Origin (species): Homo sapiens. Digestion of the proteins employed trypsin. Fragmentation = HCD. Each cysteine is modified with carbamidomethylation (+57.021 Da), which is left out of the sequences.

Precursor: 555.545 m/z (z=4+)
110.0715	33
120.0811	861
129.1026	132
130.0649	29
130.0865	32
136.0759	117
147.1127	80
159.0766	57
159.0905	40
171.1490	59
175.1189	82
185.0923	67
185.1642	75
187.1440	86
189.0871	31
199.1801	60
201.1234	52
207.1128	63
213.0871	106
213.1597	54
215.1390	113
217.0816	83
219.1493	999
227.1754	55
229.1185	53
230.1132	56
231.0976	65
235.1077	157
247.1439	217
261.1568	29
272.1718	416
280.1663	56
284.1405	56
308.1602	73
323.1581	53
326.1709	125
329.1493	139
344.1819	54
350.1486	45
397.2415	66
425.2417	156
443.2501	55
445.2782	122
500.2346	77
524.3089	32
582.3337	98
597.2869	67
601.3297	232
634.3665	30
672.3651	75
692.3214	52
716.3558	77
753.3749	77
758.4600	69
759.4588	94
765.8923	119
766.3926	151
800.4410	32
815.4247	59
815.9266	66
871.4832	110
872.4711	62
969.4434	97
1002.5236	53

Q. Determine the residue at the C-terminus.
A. That is lysine (K).

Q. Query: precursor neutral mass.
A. 2218.151 Da, obtained as 4 × (m/z − 1.00728).

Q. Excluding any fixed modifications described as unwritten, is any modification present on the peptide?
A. No, nothing to report.

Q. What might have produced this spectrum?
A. {"FVETLVVADDKMAAFHGAGLK": 0.99}

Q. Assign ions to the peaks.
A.
y1 +K: 147.1127
y5: 445.2782
y6 +H: 582.3337
y8 +AF: 800.4410
y9 +A: 871.4832
y10 +M: 1002.5236
y14^2: 716.3558
y15^2 +V: 765.8923
y16^2 +V: 815.4247
b2 +FV: 247.1439
y1-H2O: 129.1026
y1-NH3: 130.0865
a2: 219.1493
internal LV-CO: 185.1642
internal TL-CO: 187.1440
internal VE-CO: 201.1234
internal ET-H2O: 213.0871
internal LV: 213.1597
internal TL: 215.1390
internal VE: 229.1185
internal ET: 231.0976
internal ETL-H2O: 326.1709
internal ETL: 344.1819
internal VETL: 443.2501
imm. H: 110.0715
imm. F: 120.0811
y15^2 13C: 766.3926
y16^2 13C: 815.9266

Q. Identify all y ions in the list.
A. y1, y5, y6, y8, y9, y10, y14, y15 and y16.